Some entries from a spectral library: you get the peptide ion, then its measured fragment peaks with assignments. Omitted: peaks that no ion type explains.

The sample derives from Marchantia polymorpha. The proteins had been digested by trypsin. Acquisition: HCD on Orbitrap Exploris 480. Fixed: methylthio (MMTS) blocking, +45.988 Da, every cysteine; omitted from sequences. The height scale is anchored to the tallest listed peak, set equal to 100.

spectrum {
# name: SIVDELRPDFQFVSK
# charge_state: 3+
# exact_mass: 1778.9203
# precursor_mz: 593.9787
120.081 -> 21 imm(F)
129.102 -> 9 y1-H2O
130.086 -> 4 y1-NH3
147.113 -> 8 y1
173.128 -> 100 a2
187.107 -> 3 VS internal
201.123 -> 19 b2
215.103 -> 2 VD internal
216.134 -> 5 y2-H2O
234.144 -> 23 y2
245.077 -> 1 DE internal
300.192 -> 1 b3
333.213 -> 6 y3
344.145 -> 2 VDE internal
480.279 -> 3 y4
608.342 -> 1 y5
618.840 -> 3 y10 2+
683.363 -> 4 y11 2+
740.873 -> 8 y12 2+
741.375 -> 10 y12 2+ M+1
755.409 -> 2 y6
790.407 -> 21 y13 2+
967.491 -> 3 y8
}
Chance of being right: 0.99

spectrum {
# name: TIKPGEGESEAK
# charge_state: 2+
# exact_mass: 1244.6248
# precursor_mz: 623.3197
129.102 -> 100 y1-H2O
130.086 -> 3 y1-NH3
147.112 -> 5 y1
187.144 -> 35 a2
215.139 -> 4 b2
218.150 -> 8 y2
242.186 -> 3 IK internal
284.123 -> 2 PGE internal
341.144 -> 1 PGEG internal
434.224 -> 4 y4
452.206 -> 5 y9 2+
470.187 -> 5 PGEGE internal
507.247 -> 3 y10-H2O 2+
507.740 -> 3 y10-NH3 2+
516.253 -> 19 y10 2+
557.219 -> 2 PGEGES internal
620.287 -> 6 y6
749.328 -> 2 y7
806.350 -> 9 y8
885.391 -> 9 y9-H2O
903.403 -> 81 y9
1013.487 -> 2 y10-H2O
1028.488 -> 1 b10
1031.497 -> 9 y10
}
Chance of being right: 0.99

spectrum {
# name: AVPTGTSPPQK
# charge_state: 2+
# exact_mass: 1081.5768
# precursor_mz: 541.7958
129.102 -> 17 y1-H2O
130.086 -> 9 y1-NH3
143.118 -> 59 a2
147.113 -> 13 y1
157.097 -> 4 SP-CO internal
159.076 -> 2 TG internal
171.113 -> 60 b2
181.097 -> 4 PT-H2O internal
185.092 -> 3 SP internal
195.113 -> 2 PP internal
199.108 -> 31 PT internal
226.119 -> 3 PQ internal
238.118 -> 5 PTG-H2O internal
256.129 -> 5 PTG internal
257.161 -> 3 y2-H2O
258.145 -> 5 y2-NH3
275.171 -> 3 y2
323.171 -> 6 PPQ internal
357.176 -> 5 PTGT internal
372.222 -> 12 y3
399.211 -> 3 y8-H2O 2+
408.217 -> 2 y8 2+
444.209 -> 7 PTGTS internal
447.737 -> 14 y9-H2O 2+
451.267 -> 5 y4-H2O
452.249 -> 4 y4-NH3
456.742 -> 82 y9 2+
469.276 -> 81 y4
556.308 -> 18 y5
657.354 -> 9 y6
696.365 -> 7 y7-H2O
714.377 -> 80 y7
797.414 -> 11 y8-H2O
815.424 -> 100 y8
894.468 -> 4 y9-H2O
912.477 -> 39 y9
}
Chance of being right: 0.99

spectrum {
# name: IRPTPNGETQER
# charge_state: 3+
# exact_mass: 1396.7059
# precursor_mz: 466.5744
158.092 -> 6 y1-NH3
159.076 -> 9 GE-CO internal
175.119 -> 26 y1
187.072 -> 6 GE internal
212.103 -> 15 PN internal
253.165 -> 60 b2-NH3
269.126 -> 6 PNG internal
270.192 -> 35 b2
283.175 -> 6 b5 2+
287.135 -> 11 y2-NH3
304.162 -> 21 y2
340.199 -> 7 b6 2+
415.194 -> 16 y3-NH3
432.219 -> 40 y3
440.298 -> 17 a4
450.282 -> 14 b4-H2O
468.292 -> 80 b4
533.267 -> 100 y4
662.308 -> 15 y5
679.387 -> 13 b6
719.328 -> 40 y6
736.408 -> 10 b7
816.353 -> 6 y7-NH3
833.373 -> 12 y7
848.427 -> 10 b8-NH3
}
Chance of being right: 0.99

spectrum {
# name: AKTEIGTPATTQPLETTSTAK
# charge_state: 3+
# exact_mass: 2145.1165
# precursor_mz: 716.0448
129.102 -> 26 y1-H2O
141.102 -> 4 PA-CO internal
147.112 -> 4 y1
169.097 -> 8 PA internal
183.149 -> 12 PL-CO internal
185.092 -> 4 TT-H2O internal
198.123 -> 5 QP-CO internal
200.139 -> 9 b2
203.102 -> 5 TT internal
211.144 -> 9 PL internal
226.118 -> 34 QP internal
230.113 -> 8 TQ internal
231.097 -> 6 TE internal
252.134 -> 9 TPA-H2O internal
270.144 -> 7 TPA internal
301.187 -> 5 b3
339.202 -> 8 QPL internal
340.186 -> 6 PLE internal
388.219 -> 4 y4-H2O
406.228 -> 7 y4
474.255 -> 21 y9 2+
499.250 -> 6 PATTQ internal
507.276 -> 7 y5
527.285 -> 5 b11-H2O 2+
529.280 -> 6 y10-H2O 2+
543.313 -> 8 b5
608.324 -> 14 y6
683.372 -> 12 b7-H2O
701.382 -> 19 b7
719.358 -> 5 y7-H2O
737.366 -> 25 y7
850.449 -> 15 y8
869.471 -> 10 b9
929.493 -> 6 y9-H2O
947.503 -> 100 y9
952.510 -> 9 b10-H2O
970.516 -> 7 b10
1053.559 -> 5 b11-H2O
1058.538 -> 11 y10-NH3
1199.628 -> 5 b12
}
Chance of being right: 0.99